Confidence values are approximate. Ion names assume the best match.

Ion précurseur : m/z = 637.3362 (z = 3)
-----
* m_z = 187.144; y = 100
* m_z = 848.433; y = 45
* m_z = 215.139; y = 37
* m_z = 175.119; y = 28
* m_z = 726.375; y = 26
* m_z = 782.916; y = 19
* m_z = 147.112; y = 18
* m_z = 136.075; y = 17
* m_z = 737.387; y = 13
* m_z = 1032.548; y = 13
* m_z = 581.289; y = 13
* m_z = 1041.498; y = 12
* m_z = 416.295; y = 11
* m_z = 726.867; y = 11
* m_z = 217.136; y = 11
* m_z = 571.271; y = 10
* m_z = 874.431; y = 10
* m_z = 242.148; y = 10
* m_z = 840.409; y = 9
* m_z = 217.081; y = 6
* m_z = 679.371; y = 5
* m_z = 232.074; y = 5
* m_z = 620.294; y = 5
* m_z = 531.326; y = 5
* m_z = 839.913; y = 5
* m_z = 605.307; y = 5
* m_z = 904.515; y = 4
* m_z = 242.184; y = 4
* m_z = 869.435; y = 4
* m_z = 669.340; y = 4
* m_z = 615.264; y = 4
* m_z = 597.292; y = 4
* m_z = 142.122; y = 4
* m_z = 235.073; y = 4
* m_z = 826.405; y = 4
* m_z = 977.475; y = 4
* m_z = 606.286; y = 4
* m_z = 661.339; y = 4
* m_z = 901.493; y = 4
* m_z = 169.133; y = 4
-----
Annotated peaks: 175.119: y1 +R, 416.295: y3 +IK, 531.326: y4 +D, 901.493: y7 +QEI, 669.340: y11++, 726.375: y12++ +N, 782.916: y13++ +L, 848.433: y14++ +M, 215.139: b2 +TI, 839.913: y14-NH3++, 187.144: a2, 242.184: IK internal, 840.409: y14-NH3++ isotope
ID: TIMLNQNGHQEIDIKR, probability 99%
Modified residues: none | Chemical formula: C80H136N26O26S | Monoisotopic mass: 1908.9840 Da | Precursor mass error: +1.5 ppm | Intensity explained: 59% | Bond coverage: 8 of 15 | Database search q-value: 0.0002 | From protein: T-complex protein 1 subunit gamma (A0A7M6UMW5) | Residues: 185-200 | Protein's organism: Nasonia vitripennis | Stretches of unproven order: T1-I2, Q6-H9, Q10-I12, I14-K15

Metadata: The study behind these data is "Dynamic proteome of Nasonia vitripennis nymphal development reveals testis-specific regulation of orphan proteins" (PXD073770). Sampled organism(s): Nasonia vitripennis. The enzyme used for digestion was trypsin. MS used: Q Exactive HF.